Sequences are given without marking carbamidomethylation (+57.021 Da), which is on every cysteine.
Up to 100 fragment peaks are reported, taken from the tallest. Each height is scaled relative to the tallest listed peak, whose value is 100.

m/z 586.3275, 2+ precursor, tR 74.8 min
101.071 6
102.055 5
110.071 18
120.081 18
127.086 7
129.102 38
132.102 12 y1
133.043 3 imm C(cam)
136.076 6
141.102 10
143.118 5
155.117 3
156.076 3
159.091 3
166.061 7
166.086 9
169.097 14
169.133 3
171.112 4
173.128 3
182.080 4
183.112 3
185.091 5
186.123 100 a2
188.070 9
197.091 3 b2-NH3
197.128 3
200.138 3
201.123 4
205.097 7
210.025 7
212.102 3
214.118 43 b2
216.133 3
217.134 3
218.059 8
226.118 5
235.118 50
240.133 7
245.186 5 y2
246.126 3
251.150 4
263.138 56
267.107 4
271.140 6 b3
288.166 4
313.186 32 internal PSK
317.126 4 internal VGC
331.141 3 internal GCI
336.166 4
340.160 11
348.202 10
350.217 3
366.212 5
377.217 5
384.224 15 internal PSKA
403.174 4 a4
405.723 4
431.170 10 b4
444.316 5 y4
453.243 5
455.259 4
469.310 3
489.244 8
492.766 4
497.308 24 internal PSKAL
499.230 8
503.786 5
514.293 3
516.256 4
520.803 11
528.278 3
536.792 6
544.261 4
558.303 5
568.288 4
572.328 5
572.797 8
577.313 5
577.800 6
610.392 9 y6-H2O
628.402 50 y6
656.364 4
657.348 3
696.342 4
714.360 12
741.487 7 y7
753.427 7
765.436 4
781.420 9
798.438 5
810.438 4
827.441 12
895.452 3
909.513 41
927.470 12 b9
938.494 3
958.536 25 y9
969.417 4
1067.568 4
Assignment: NVGCIPSKALL
Match probability: 0.99
PTMs: only the fixed ones
Chemical formula: C51H90N14O15S
Calculated monoisotopic mass: 1170.6431 Da
Mass error: -2.2 ppm
Cleavages seen: 7 of 10
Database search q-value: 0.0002
Stretches of unproven order: N1-V2, P6-S7, K8-A9

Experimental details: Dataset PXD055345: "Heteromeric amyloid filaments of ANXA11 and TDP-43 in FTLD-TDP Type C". Sample from Homo sapiens. Sample details: material: prefrontal cortex, sarkosyl-insoluble filament extract; clinical group: FTLD-TDP type C; extract: sarkosyl-insoluble, chymotrypsin digest; fraction: 4. The sample was digested using chymotrypsin. The spectra come from Q Exactive Plus, and fragmentation was by HCD.